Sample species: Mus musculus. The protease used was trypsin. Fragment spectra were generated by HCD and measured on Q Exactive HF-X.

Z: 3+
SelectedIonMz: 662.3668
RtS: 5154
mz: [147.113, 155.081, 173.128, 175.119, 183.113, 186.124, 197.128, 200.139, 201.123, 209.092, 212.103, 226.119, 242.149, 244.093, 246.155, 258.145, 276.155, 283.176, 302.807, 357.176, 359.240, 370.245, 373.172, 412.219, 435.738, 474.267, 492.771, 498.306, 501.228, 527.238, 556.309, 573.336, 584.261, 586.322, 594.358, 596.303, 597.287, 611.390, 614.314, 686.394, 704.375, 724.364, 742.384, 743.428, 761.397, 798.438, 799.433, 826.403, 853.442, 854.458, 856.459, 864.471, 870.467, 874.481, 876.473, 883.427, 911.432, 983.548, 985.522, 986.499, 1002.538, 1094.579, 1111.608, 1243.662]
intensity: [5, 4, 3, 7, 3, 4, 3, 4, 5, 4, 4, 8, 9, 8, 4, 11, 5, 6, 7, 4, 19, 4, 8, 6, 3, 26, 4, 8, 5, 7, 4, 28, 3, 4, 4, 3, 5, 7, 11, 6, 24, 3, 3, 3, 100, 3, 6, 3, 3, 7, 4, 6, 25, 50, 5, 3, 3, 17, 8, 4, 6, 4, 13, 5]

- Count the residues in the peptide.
  It contains 19 residues.

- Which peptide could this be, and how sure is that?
  SGLDQIKGALQLGMVDIAR
How sure: very strong, 99%
Also possible: n/a

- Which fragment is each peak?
  y1 = 175.119, y2 = 246.155, y3 = 359.240, y4 = 474.267, y5 = 573.336, y6 = 704.375, y7 = 761.397, y8 = 874.481, y9 = 1002.538, y13^2 = 686.394, y16^2 = 864.471, b3 = 258.145, b4 = 373.172, b5 = 501.228, b6 = 614.314, b8 = 799.433, b9 = 870.467, b9^2 = 435.738, b10 = 983.548, b11 = 1111.608, b11^2 = 556.309, y9-17 = 985.522, y9-18^2 = 492.771, b6-18 = 596.303, b6-17 = 597.287, b9-17 = 853.442, b11-17 = 1094.579, a6 = 586.322, int. KG = 186.124, int. QI = 242.149, int. DQ = 244.093, int. LDQ = 357.176, int. QIK = 370.245

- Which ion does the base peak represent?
  The peak at m/z 761.397 belongs to y7, i.e. the last 7 residues (GMVDIAR), charge 1+.

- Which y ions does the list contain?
  y1, y2, y3, y4, y5, y6, y7, y8, y9, y13 and y16.

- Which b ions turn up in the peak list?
  b3, b4, b5, b6, b8, b9, b10 and b11.